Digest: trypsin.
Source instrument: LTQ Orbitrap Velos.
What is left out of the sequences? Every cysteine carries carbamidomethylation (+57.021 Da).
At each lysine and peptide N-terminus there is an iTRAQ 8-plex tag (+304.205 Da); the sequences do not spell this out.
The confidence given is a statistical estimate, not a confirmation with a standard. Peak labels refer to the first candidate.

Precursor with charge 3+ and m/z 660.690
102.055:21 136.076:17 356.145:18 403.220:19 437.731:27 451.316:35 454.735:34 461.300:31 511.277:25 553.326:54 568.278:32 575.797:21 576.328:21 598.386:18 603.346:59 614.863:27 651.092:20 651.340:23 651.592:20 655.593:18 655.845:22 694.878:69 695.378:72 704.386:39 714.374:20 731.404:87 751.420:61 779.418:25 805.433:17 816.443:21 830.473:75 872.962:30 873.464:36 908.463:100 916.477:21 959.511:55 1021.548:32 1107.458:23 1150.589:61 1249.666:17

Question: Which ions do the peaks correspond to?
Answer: 603.346 = y5, 731.404 = y6, 830.473 = y7, 959.511 = y8, 714.374 = y12++, 553.326 = b2, 779.418 = b4, 908.463 = b5, 1021.548 = b6, 1150.589 = b7, 1249.666 = b8, 356.145 = internal PEE, 102.055 = Imm-E

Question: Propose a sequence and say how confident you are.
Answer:
  FTPEELEVQSELVR, 99%

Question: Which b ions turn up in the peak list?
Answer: b2, b4, b5, b6, b7 and b8.

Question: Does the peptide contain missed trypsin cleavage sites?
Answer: No missed sites.